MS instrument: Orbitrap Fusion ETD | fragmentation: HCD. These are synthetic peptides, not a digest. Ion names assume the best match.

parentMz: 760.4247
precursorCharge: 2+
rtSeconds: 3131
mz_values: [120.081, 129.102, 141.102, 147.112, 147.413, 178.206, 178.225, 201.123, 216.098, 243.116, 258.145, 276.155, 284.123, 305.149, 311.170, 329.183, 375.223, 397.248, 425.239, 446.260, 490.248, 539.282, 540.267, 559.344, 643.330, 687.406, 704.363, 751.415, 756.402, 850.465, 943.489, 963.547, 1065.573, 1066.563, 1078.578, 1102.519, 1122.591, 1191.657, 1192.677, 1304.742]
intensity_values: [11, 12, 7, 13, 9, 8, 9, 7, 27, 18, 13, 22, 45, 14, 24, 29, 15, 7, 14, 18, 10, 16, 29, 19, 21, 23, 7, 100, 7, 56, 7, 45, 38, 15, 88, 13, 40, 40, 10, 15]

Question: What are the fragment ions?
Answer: precursor-H2O++ 751.415, y9 1078.578, y7 850.465, y8 963.547, y10 1191.657, b5-NH3 540.267, b3 329.183, b2 216.098, b3-H2O 311.170, y6 687.406, y2 276.155, y5 559.344, y4 446.260, b5-H2O 539.282, y3 375.223, y11 1304.742, b4-NH3 425.239, y1 147.112, y2-H2O 258.145, y1-H2O 129.102, y10 13C 1192.677, internal-SL 201.123, b8-H2O 943.489

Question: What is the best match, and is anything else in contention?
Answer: QSLLDLYQLAVEK
P(correct): 99%